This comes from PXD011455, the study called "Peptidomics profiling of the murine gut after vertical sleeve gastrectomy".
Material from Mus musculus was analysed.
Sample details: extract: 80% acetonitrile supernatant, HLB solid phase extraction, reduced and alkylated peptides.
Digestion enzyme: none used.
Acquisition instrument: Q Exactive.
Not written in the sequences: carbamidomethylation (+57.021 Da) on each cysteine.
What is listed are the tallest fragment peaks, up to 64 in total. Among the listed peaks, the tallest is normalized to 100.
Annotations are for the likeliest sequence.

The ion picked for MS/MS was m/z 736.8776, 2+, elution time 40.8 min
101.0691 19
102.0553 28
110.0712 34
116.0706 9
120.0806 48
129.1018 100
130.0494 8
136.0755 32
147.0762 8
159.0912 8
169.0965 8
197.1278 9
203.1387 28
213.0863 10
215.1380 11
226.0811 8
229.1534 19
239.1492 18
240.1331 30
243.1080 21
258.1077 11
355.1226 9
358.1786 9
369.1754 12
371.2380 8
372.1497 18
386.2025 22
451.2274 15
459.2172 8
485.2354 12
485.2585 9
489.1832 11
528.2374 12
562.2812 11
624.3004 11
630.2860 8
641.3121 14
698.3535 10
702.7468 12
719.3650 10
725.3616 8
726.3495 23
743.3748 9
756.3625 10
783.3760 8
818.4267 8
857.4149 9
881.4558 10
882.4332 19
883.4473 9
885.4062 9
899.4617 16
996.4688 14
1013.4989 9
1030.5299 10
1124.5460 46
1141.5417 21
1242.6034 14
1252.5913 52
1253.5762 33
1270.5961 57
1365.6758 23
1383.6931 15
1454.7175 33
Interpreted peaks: 203.1387 is y2 +LA, 386.2025 is b3 +QKE, 630.2860 is b5 +PM[+15.9949], 743.3748 is b6 +I, 899.4617 is b8 +GV, 1013.4989 is b9 +N, 1270.5961 is b11 +QE, 1383.6931 is b12 +L, 239.1492 is b2-H2O, 240.1331 is b2-NH3, 369.1754 is b3-NH3, 725.3616 is b6-H2O, 726.3495 is b6-NH3, 783.3760 is b7-NH3, 881.4558 is b8-H2O, 882.4332 is b8-NH3, 996.4688 is b9-NH3, 1124.5460 is b10-NH3, 562.2812 is b10-H2O++, 1252.5913 is b11-H2O, 1253.5762 is b11-NH3, 1365.6758 is b12-H2O, 101.0691 is a1, 1242.6034 is a11, 243.1080 is int. NQ, 258.1077 is int. QE, 358.1786 is int. PM[+15.9949]I, 372.1497 is int. NQE, 485.2354 is int. NQEL, 102.0553 is E immonium
Match: QKEPM[+15.9949]IGVNQELA
Posterior probability: 98%
Other candidates: nothing close
Modified residues: oxidation on M5; Molecular formula: C62H105N17O22S; Theoretical neutral mass: 1471.7341 Da; Mass error: +4.5 ppm; Backbone bonds with an ion: 7 of 12; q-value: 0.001; From protein: Alpha-S1-casein (CSN1S1, P02662); Species: Bos taurus; Neutral mass: 1471.741 Da